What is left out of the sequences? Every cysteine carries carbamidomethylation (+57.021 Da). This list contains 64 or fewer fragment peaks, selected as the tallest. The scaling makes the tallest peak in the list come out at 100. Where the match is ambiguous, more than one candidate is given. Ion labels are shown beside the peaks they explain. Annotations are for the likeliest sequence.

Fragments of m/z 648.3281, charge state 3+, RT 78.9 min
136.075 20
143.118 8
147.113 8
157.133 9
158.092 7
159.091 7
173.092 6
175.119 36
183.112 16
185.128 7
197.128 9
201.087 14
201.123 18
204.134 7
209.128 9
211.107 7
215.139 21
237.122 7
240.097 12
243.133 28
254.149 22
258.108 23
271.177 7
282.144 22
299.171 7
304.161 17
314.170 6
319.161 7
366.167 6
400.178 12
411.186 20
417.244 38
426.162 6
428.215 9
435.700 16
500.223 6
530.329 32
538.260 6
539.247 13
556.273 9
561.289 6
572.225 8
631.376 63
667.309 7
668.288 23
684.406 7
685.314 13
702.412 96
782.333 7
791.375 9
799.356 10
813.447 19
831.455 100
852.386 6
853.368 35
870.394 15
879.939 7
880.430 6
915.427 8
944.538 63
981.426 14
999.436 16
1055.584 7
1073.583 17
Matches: no reliable match

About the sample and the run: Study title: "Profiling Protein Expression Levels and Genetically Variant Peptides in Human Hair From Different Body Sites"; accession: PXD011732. The material is from Homo sapiens. Digestion was done with trypsin. Note that the data were acquired on Q Exactive with HCD fragmentation.